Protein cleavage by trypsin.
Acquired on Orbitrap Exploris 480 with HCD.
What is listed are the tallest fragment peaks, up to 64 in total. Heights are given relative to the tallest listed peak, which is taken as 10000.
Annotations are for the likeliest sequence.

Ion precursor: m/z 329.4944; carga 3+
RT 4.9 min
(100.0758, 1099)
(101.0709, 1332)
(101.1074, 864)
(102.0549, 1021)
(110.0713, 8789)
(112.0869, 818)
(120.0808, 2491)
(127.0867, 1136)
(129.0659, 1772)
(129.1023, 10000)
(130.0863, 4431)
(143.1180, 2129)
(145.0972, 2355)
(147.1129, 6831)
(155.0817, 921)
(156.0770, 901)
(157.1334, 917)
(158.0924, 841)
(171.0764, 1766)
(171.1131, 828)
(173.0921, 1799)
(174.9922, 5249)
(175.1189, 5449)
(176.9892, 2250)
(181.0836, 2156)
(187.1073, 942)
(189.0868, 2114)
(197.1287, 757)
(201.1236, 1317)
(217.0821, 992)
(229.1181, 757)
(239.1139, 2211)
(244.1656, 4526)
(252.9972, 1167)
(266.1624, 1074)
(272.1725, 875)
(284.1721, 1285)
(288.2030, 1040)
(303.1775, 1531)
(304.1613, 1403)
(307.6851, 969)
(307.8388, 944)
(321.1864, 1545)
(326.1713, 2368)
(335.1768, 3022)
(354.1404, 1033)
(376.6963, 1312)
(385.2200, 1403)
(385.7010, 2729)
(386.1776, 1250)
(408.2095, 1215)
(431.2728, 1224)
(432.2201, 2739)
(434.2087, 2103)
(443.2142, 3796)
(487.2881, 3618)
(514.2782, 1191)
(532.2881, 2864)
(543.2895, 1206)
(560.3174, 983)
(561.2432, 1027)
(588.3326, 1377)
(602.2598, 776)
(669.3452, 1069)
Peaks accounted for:
immonium K	101.1074
immonium H	110.0713
immonium F	120.0808
y1-H2O	129.1023
y1-NH3	130.0863
y1	147.1129
a2	189.0868
b2	217.0821
y2-H2O	266.1624
y2	284.1721
y5-H2O++	326.1713
y5++	335.1768
int DTH	354.1404
y6-H2O++	376.6963
y3	385.2200
y6++	385.7010
y7-H2O++	434.2087
y7++	443.2142
y4-H2O	514.2782
y4	532.2881
b5	602.2598
y5	669.3452
Top hit: TDTHFTHK
Assignment confidence: confident, 99%
Explained intensity: 47%; Cleavage: one end was not made by the enzyme; Order not fixed by the main ion series: none